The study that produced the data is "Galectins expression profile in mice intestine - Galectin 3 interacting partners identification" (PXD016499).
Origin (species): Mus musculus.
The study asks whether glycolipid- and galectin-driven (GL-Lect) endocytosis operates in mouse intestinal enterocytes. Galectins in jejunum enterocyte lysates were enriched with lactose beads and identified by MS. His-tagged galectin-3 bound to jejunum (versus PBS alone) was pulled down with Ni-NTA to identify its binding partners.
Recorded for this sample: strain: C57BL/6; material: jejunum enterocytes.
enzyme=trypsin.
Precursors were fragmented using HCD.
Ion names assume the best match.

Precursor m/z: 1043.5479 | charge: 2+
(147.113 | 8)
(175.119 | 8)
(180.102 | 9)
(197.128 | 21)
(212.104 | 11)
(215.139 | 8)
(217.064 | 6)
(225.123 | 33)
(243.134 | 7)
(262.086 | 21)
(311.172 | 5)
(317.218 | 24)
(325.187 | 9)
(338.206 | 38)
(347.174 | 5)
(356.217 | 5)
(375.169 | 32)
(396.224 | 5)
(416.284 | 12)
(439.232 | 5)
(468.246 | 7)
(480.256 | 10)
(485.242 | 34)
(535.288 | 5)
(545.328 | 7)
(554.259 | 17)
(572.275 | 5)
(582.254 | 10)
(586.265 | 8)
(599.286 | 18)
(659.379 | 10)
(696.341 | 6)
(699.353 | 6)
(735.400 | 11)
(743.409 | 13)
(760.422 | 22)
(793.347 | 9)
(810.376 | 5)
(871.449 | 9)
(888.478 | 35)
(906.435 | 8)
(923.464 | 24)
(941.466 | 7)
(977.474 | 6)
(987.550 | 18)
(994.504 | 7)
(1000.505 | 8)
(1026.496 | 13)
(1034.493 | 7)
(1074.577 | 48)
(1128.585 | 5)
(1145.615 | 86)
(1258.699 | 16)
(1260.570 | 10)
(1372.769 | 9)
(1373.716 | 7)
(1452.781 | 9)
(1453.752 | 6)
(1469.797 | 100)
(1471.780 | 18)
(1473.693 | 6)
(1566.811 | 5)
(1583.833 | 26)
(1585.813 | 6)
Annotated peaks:
  1469.797 y14
  1145.615 y11
  1074.577 y10
  338.206 b3-H2O
  888.478 y8
  485.242 b4-H2O
  225.123 b2-H2O
  375.169 internal-LM(ox)N
  1583.833 y15
  317.218 y3
  923.464 b8-H2O
  760.422 y7
  262.086 internal-M(ox)N
  987.550 y9
  599.286 b5-H2O
  1258.699 y12
  416.284 y4
  212.104 internal-NP
  735.400 y14(2+)
  325.187 internal-PNI
  1452.781 y14-NH3
  871.449 y8-NH3
  215.139 a2
  147.113 y1
  994.504 b9-H2O
  941.466 b8
  243.134 b2
  545.328 y5
  696.341 b6-H2O
  356.217 b3
  439.232 internal-NPNI
  1566.811 y15-NH3
  396.224 internal-PNIA
  1128.585 y11-NH3
  810.376 b7-H2O
Ranking: {"(ac)-TVLM(ox)NPNIASVQTNEVGLK": "50%", "something unlisted": "50%"}
Neutral mass: 2085.081 Da